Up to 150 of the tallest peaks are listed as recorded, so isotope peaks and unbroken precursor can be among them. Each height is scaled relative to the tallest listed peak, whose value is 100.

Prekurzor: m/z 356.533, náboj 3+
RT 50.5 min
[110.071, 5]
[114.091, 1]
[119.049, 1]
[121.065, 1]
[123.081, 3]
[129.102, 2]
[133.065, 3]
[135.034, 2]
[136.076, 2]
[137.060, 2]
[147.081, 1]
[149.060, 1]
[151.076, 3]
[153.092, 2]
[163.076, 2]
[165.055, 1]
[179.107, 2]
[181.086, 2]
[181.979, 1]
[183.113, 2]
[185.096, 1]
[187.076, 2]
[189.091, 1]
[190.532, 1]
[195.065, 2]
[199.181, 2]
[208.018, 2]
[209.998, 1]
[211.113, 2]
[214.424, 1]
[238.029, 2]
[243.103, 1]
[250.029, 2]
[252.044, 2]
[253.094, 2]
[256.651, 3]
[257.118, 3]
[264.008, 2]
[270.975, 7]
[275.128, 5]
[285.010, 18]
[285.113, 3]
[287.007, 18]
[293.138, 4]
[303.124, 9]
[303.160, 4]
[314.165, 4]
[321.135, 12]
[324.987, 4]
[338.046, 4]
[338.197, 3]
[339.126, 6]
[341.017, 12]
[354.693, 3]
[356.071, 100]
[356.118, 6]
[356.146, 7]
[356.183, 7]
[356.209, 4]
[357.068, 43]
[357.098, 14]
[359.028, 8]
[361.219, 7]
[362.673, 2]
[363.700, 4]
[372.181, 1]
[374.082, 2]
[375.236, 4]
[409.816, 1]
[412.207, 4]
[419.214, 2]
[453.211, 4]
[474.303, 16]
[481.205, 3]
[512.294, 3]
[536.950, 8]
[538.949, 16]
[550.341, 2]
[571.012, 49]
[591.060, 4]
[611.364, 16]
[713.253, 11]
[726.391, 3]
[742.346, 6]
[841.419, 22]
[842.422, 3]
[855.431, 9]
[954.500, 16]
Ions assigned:
361.219	y3 +SRV
474.303	y4 +L
611.364	y5 +H
726.391	y6 +D
363.700	y6^2+
841.419	y7 +D
954.500	y8 +L
354.693	y6-18^2+
412.207	y7-18^2+
199.181	a2
453.211	int DHLS
481.205	int LDDH
110.071	Imm-H
842.422	y7 13C
ID: ILDDHLSRV, firm
Molecular formula: C46H78N14O15
Explained intensity: 18%
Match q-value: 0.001
Measured neutral mass: 1066.577 Da
Residues the ladder does not order: S7-V9

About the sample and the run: organism=Homo sapiens. Recorded for this sample: material: primary tumor tissue (large intestine); clinical group: mucinous adenocarcinoma; extract: HLA class I peptides (W6/32 immunoprecipitation). The samples were not digested with a protease. Data acquired on Orbitrap Ascend.